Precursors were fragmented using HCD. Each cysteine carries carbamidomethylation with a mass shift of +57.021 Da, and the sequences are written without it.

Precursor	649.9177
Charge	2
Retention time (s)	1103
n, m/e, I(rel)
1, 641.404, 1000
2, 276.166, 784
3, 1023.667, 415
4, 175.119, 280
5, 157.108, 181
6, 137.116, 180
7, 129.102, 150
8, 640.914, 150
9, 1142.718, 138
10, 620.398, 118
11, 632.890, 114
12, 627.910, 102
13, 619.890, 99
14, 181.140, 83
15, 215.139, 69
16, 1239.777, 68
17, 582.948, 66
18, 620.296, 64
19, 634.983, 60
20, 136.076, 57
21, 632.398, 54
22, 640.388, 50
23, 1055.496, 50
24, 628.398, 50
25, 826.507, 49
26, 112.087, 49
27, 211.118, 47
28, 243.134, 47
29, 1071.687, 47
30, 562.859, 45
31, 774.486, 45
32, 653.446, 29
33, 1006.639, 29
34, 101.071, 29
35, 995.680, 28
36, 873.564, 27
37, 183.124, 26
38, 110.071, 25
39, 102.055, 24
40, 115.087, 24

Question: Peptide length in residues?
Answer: Its length is 11 residues.

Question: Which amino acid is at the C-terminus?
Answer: Arginine (R).

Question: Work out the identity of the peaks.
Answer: 175.119 y1; 276.166 y2; 774.486 y6; 1071.687 y9; 1142.718 y10; 653.446 b6; 1023.667 b9; 562.859 b10²⁺; 157.108 y1-H2O; 211.118 b2-NH3; 1006.639 b9-NH3; 640.914 parent-H2O²⁺; 641.404 parent-NH3²⁺; 215.139 internal IE-CO; 243.134 internal IE; 102.055 imm(E); 112.087 imm(R-NH3)

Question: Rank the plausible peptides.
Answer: RAVVVKKIETR (prob. 99%)

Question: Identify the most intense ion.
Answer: m/z 641.404 is due to parent-NH3²⁺, that is, the whole peptide after loss of ammonia.

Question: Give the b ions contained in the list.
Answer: b6, b9 and b10.

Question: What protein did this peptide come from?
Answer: Keratin, type II cytoskeletal 8 (KRT8, P05787), residues 459 to 469.